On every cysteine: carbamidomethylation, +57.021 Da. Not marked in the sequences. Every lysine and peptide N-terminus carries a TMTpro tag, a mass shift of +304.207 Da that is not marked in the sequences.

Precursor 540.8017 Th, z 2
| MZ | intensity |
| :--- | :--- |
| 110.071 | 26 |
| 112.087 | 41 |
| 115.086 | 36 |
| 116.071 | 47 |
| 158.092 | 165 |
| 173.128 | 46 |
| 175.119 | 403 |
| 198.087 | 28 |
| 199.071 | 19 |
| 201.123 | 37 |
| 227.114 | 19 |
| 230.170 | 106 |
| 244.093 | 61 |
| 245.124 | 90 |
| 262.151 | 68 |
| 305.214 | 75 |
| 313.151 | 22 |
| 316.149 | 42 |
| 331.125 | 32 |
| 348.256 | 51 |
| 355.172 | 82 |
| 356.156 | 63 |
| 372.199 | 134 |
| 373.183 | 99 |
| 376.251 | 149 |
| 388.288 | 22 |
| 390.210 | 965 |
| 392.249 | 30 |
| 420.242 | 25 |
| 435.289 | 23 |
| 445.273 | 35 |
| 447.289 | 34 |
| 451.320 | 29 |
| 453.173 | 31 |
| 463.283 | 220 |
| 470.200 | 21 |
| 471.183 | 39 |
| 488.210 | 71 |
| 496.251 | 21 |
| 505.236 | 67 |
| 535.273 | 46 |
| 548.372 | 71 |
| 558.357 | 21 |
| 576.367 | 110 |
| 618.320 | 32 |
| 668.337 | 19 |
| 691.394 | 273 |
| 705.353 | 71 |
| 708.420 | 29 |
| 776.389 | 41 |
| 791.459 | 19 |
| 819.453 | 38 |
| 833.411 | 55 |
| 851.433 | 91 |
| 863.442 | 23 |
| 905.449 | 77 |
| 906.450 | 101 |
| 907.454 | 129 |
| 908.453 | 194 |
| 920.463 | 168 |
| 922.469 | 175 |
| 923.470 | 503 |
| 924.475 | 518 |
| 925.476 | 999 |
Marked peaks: 112.087 (imm R-NH3) | 158.092 (y1-NH3) | 173.128 (int(SI-CO)) | 175.119 (y1) | 201.123 (int(SI)) | 244.093 (int(DQ)) | 245.124 (y2-NH3) | 262.151 (y2) | 305.214 (intact tag) | 316.149 (int(SID)) | 331.125 (int(DQS)) | 348.256 (a1) | 372.199 (y3-H2O) | 373.183 (y3-NH3) | 376.251 (b1) | 390.210 (y3) | 435.289 (a2) | 445.273 (b2-H2O) | 463.283 (b2) | 488.210 (y4-NH3) | 505.236 (y4) | 548.372 (a3) | 558.357 (b3-H2O) | 576.367 (b3) | 618.320 (y5) | 691.394 (b4) | 705.353 (y6) | 791.459 (a5) | 819.453 (b5)
Sequences that fit: {"ASIDQSR": "confident"}
Mods: only the fixed ones | Monoisotopic mass: 1079.5896 Da | Protein match: Prostaglandin G/H synthase 2 (Ptgs2, Q05769) | Position in protein: 436-442 | Organism: Mus musculus | Order not fixed by the main ion series: none

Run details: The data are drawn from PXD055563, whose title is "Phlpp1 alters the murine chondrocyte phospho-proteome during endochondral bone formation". Species: Mus musculus. Proteolysis: trypsin. Instrument | Orbitrap Fusion Lumos.